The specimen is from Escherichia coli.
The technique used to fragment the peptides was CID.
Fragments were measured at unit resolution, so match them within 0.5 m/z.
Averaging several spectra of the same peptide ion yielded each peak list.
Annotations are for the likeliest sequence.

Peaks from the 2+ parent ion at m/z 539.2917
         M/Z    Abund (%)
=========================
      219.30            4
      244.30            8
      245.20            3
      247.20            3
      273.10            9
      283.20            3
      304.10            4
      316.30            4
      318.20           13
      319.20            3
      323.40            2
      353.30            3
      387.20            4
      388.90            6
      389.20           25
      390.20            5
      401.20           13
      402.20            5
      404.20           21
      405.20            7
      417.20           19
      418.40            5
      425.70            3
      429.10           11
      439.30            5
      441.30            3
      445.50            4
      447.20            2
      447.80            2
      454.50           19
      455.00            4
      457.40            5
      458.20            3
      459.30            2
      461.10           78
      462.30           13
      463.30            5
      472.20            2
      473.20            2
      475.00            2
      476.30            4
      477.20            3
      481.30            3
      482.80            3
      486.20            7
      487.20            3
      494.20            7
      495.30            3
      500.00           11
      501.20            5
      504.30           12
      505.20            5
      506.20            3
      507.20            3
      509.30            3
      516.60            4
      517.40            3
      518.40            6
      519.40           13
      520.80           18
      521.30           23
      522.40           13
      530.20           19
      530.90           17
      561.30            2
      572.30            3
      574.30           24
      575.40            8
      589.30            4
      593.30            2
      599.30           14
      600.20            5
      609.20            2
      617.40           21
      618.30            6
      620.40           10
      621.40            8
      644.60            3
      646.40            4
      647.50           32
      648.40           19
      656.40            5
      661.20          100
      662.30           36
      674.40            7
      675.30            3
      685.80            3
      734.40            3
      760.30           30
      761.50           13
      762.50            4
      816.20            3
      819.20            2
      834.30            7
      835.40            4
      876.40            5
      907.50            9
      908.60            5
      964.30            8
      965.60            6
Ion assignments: y3 at 404.20, y4 at 461.10, y5 at 574.30, y6 at 661.20, y7 at 760.30, y8 at 907.50, y8^2+ at 454.50, b3 at 318.20, b4 at 417.20, b5 at 504.30, b6 at 617.40, b7 at 674.40, y3-NH3 at 387.20, b6-H2O at 599.30, b7-H2O at 656.40, a4 at 389.20, precursor-H2O^2+ at 530.20, y3 M+1 at 405.20, b4 M+1 at 418.40, y4 M+1 at 462.30, b5 M+1 at 505.20, y5 M+1 at 575.40, b6-H2O M+1 at 600.20, b6 M+1 at 618.30, y6 M+1 at 662.30, b7 M+1 at 675.30, y8 M+1 at 908.60
Potential peptides:
  IGFVSLGC[Carbamidomethyl]PK (confidence 99%)
Intensity explained: 54%; Bond coverage: 6 of 9; From protein: Ribosomal protein uS12 methylthiotransferase RimO (rimO, P0AEI4); Position in protein: 10-19; Taxon: Escherichia coli; Residues the ladder does not order: I1-G2, C8-K10